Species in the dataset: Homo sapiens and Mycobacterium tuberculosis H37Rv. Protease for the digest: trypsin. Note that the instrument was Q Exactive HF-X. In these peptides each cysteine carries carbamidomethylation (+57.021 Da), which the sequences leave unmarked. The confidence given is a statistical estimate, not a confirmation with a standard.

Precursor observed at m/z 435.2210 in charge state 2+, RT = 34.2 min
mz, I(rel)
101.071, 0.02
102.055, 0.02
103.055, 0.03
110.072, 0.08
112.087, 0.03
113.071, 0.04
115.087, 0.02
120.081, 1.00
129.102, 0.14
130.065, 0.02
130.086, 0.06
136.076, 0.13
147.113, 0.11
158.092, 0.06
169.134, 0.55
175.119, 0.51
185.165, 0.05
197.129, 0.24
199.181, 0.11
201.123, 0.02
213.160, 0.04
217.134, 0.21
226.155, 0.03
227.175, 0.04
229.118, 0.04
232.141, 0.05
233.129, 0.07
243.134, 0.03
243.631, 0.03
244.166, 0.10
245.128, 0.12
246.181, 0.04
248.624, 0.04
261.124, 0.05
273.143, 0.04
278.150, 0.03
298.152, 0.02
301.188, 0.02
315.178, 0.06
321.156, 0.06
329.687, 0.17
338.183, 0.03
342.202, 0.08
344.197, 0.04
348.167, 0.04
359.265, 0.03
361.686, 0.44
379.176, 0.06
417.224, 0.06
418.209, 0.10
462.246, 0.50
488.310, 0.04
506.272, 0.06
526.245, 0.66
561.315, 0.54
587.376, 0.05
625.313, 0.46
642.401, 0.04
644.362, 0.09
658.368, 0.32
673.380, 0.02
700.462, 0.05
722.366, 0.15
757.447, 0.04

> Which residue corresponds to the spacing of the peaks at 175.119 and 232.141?
The interval measures 57.022 and matches glycine (G), residue mass 57.021.

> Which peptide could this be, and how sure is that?
FPVFM[+15.9949]GR, 0.99

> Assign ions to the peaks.
  120.081 Imm-F
  526.245 y4
  169.134 internal-PV-CO
  561.315 y5-CH4SO
  175.119 y1
  462.246 y4-CH4SO
  625.313 y5
  361.686 y6^2
  658.368 y6-CH4SO
  197.129 internal-PV
  217.134 a2
  329.687 y6-CH4SO^2
  722.366 y6
  245.128 b2
  158.092 y1-NH3
  379.176 y3
  315.178 y3-CH4SO
  232.141 y2
  344.197 b3
  112.087 Imm-R-NH3

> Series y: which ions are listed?
y1, y2, y3, y4, y5 and y6.

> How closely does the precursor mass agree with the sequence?
Computed m/z 435.2205, giving +1.0 ppm error.